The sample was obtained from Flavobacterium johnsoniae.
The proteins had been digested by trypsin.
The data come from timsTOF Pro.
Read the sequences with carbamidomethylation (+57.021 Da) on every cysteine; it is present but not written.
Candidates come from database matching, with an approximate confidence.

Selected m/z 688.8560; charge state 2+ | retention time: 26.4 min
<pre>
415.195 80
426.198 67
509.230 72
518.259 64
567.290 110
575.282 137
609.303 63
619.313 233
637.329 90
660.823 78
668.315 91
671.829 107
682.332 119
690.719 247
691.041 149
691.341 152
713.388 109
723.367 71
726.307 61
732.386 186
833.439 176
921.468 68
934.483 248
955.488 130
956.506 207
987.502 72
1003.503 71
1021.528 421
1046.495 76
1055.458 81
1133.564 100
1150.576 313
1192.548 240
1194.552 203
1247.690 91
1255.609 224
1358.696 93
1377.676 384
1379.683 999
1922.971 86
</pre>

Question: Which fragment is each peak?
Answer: 426.198 [b(4)-NH3]; 518.259 [y(4)]; 575.282 [y(10)(2+)]; 619.313 [y(5)]; 732.386 [y(6)]; 833.439 [y(7)]; 934.483 [y(8)]; 1003.503 [y(9)-H2O]; 1021.528 [y(9)]

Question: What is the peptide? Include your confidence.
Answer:
  NLQSTTITDEVR (very strong)

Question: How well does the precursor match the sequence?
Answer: The m/z should be 688.8544 in theory, so the error is +2.3 ppm.

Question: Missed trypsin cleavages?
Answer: It has none.

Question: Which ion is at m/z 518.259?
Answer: That peak, m/z 518.259, is y(4): the last 4 residues (DEVR), charge 1+.